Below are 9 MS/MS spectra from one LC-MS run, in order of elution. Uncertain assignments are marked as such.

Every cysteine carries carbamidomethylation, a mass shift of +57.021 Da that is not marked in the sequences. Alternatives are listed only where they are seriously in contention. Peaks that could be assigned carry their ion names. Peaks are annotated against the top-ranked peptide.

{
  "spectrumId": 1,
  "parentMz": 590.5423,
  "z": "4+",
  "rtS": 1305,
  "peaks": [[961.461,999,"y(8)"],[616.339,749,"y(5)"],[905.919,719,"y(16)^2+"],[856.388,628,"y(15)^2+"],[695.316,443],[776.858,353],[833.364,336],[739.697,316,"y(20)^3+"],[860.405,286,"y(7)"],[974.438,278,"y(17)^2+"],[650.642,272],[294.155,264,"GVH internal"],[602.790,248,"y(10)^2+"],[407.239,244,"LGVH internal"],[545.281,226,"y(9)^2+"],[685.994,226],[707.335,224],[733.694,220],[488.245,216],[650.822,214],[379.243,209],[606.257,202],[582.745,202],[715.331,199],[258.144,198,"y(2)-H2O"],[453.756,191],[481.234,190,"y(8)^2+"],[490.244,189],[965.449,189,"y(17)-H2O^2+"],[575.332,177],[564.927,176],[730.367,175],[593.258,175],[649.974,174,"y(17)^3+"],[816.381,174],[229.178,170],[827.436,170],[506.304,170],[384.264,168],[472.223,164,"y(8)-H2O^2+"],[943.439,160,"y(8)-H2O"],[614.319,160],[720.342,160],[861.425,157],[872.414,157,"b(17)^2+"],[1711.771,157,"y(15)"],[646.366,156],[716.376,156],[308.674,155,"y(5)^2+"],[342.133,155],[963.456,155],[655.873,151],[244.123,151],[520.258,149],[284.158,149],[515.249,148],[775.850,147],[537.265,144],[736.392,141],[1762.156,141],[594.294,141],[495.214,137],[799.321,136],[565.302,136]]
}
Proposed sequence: AALGVHVSAYGEDKTEDSRPEK - 90%

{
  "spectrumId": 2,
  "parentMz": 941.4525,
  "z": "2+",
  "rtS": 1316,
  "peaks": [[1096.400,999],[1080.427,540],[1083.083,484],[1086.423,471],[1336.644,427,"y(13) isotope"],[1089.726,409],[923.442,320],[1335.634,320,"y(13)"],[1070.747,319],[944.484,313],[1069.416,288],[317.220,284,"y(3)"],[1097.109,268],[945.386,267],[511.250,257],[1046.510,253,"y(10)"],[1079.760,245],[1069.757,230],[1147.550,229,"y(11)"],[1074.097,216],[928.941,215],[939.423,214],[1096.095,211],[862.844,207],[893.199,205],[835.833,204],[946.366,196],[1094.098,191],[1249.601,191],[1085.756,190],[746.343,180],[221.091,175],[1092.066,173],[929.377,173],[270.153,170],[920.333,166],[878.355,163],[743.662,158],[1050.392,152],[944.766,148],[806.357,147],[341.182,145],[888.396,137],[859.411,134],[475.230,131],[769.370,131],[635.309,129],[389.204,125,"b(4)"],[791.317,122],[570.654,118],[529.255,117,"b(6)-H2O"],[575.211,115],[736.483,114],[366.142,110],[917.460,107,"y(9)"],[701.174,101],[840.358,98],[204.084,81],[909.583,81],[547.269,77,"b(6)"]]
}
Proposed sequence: STVTSASTTENNDGTVAVK - 90%

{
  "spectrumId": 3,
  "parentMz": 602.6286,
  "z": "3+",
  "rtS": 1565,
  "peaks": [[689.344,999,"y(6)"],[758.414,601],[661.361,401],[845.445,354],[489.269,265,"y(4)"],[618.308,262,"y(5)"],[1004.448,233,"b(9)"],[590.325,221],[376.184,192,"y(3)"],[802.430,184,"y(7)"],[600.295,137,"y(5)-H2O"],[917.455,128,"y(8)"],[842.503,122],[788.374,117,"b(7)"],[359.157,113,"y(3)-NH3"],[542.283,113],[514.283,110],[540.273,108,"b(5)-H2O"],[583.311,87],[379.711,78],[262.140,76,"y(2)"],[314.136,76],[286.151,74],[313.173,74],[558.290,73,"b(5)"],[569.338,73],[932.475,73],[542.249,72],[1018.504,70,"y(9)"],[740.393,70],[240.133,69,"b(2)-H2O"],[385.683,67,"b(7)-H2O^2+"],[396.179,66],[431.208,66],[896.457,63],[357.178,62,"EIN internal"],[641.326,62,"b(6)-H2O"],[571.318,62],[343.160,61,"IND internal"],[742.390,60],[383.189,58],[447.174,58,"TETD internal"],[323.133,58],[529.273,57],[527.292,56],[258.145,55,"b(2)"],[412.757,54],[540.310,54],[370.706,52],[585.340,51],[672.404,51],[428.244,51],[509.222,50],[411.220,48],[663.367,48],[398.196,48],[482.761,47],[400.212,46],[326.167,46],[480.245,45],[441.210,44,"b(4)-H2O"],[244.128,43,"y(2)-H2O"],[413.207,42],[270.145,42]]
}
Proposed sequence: EKSNVTETDIAEINDK - 99%

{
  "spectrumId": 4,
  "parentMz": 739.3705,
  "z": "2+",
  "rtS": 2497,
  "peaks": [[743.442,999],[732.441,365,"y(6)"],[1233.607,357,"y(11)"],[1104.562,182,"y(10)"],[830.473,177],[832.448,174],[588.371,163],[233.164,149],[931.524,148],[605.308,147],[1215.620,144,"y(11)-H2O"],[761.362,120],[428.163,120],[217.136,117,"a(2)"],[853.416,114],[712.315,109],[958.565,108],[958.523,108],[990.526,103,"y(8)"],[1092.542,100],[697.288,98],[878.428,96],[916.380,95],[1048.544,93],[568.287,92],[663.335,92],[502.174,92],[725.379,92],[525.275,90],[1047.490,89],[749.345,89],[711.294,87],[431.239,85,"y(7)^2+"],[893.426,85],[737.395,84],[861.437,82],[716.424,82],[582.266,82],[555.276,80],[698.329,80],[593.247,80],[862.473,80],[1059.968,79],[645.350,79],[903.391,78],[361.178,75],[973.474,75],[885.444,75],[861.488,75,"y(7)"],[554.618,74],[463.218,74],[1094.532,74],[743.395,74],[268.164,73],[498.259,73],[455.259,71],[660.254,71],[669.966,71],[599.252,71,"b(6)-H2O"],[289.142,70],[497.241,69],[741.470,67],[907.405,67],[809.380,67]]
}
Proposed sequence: MLEGGEEPLYIAR - 90%

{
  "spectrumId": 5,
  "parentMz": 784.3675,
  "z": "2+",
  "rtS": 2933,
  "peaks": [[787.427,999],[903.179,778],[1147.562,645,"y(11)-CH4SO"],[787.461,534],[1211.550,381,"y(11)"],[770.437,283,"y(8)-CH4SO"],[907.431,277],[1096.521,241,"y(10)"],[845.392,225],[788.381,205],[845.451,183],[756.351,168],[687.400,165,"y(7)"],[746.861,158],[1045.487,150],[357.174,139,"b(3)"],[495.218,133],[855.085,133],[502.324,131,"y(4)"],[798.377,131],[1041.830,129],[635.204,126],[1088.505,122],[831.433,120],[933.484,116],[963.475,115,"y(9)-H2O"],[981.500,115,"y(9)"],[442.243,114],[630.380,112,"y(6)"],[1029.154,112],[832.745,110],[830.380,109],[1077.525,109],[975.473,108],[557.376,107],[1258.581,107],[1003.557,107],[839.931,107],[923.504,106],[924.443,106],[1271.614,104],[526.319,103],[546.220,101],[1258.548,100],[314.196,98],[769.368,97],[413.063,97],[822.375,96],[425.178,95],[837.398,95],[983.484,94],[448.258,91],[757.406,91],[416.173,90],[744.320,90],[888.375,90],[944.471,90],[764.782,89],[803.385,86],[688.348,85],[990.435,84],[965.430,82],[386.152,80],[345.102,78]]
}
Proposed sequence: DLQDDFM[Oxidation]GGAEIIK - 90%

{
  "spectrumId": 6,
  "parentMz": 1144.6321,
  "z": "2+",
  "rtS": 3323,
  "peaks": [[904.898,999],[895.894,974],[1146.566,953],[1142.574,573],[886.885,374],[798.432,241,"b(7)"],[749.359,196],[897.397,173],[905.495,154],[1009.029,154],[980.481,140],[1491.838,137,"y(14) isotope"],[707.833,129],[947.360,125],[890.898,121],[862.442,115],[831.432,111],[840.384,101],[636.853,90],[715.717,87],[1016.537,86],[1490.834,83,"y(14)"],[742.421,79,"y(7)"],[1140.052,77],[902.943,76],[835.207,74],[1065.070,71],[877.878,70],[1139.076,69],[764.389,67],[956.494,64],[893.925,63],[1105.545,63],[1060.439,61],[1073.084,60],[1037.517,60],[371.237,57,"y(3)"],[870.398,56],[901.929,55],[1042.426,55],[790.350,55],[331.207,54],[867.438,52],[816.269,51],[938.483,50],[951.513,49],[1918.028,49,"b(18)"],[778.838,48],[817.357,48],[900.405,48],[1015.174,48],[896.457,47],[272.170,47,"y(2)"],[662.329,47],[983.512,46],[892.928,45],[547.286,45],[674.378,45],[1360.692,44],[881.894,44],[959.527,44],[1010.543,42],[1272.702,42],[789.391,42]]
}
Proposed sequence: LLSIEQNPPINEVVQSGVVPR - 60%

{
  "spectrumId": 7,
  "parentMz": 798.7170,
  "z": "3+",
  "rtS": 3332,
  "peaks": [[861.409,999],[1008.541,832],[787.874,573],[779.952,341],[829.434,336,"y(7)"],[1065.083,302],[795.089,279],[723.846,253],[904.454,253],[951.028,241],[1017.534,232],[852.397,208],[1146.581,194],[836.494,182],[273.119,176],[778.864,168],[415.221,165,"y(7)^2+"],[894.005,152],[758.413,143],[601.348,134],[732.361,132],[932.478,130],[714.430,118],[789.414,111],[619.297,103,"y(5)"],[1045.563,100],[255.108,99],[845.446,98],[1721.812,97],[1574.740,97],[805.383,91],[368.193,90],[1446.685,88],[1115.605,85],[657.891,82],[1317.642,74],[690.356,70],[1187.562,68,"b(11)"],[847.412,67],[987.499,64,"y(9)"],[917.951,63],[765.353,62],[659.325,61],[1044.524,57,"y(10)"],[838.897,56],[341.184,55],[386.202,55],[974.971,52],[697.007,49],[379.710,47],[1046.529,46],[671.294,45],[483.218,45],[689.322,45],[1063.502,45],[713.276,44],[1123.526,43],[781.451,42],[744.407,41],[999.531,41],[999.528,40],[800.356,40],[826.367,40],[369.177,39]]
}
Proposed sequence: ESAPSLDTICLYGGTPIGQQMR - 60%

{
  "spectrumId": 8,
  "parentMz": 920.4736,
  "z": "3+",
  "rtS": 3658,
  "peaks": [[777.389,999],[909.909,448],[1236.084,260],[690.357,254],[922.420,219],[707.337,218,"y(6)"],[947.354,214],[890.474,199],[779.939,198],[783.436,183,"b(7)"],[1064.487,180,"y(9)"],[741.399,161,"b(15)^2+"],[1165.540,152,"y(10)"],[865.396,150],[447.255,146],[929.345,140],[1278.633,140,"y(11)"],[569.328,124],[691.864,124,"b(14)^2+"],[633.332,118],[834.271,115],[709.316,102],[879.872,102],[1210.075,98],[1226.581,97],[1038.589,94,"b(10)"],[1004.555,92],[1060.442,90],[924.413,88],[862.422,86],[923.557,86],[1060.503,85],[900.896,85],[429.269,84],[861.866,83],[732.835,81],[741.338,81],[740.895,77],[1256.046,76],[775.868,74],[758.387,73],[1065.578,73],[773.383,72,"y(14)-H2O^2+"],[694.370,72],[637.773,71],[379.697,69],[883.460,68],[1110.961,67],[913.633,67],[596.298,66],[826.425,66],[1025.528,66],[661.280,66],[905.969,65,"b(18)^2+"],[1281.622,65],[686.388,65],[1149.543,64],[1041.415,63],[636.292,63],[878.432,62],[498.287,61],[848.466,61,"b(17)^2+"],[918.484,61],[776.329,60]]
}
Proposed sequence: KANLQDLAALTGGEVITDELGM[Oxidation]NLEK - 90%

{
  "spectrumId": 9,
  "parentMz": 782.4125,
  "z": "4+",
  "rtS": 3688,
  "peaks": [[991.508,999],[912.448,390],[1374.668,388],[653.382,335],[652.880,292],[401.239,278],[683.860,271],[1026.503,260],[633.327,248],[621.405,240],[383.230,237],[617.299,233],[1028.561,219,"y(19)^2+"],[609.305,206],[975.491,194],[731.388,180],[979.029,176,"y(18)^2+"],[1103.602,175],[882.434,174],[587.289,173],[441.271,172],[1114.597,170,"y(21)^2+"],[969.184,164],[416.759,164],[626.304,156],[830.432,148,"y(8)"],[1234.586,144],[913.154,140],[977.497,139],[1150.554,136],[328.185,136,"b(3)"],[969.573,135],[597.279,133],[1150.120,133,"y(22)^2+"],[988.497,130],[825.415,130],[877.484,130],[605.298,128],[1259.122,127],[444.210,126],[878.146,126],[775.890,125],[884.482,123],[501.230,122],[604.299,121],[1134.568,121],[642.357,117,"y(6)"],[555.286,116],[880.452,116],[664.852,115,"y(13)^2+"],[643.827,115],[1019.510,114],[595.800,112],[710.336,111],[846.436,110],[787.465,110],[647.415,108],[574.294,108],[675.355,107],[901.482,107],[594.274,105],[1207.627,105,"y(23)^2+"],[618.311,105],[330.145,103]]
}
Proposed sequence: DVIATGGVDATAVLFDRPSGQILSTLTGHSK - 90%

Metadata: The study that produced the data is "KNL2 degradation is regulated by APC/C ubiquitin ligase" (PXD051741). Species sampled: Arabidopsis thaliana. Protease: trypsin. Analysis was carried out on maXis.